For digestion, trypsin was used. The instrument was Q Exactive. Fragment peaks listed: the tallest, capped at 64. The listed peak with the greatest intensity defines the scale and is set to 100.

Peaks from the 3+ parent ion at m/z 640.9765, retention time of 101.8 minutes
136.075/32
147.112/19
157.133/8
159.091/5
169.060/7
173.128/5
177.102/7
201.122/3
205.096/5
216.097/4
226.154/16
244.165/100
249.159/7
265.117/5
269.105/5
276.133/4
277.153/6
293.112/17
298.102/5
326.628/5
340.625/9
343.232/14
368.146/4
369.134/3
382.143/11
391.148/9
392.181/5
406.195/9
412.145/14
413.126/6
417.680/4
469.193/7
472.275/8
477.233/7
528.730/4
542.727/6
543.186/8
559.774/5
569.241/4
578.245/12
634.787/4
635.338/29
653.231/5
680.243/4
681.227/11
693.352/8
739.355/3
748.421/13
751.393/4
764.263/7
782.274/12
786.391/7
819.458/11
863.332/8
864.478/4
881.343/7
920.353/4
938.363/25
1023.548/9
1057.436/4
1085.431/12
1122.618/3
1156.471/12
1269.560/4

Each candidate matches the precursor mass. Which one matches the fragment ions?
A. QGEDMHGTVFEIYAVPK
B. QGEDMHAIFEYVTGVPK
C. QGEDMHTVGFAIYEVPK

C, QGEDMHTVGFAIYEVPK. Matched b and y ions: 4 for A, 3 for B and 9 for C.

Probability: 0.99
What each peak is: immonium Y = 136.075 | y1 = 147.112 | b2-NH3 = 169.060 | int(TV-CO) = 173.128 | int(GF-CO) = 177.102 | int(TV) = 201.122 | int(GF) = 205.096 | y2-H2O = 226.154 | y2 = 244.165 | int(IY-CO) = 249.159 | int(YE-CO) = 265.117 | int(MH) = 269.105 | int(GFA) = 276.133 | int(IY) = 277.153 | int(YE) = 293.112 | b3-NH3 = 298.102 | b6-H2O(2+) = 340.625 | y3 = 343.232 | b7-H2O(2+) = 391.148 | int(YEV) = 392.181 | int(IYE) = 406.195 | b4-H2O = 412.145 | b4-NH3 = 413.126 | b9-H2O(2+) = 469.193 | y4 = 472.275 | int(AIYE) = 477.233 | b10-H2O(2+) = 542.727 | b5-H2O = 543.186 | b11-H2O(2+) = 578.245 | b12-H2O(2+) = 634.787 | y5 = 635.338 | b6-H2O = 680.243 | b6-NH3 = 681.227 | y6 = 748.421 | b7-NH3 = 782.274 | y7 = 819.458 | b8-NH3 = 881.343 | b9-NH3 = 938.363 | y9 = 1023.548 | b10-NH3 = 1085.431 | y10 = 1122.618 | b11-NH3 = 1156.471 | b12-NH3 = 1269.560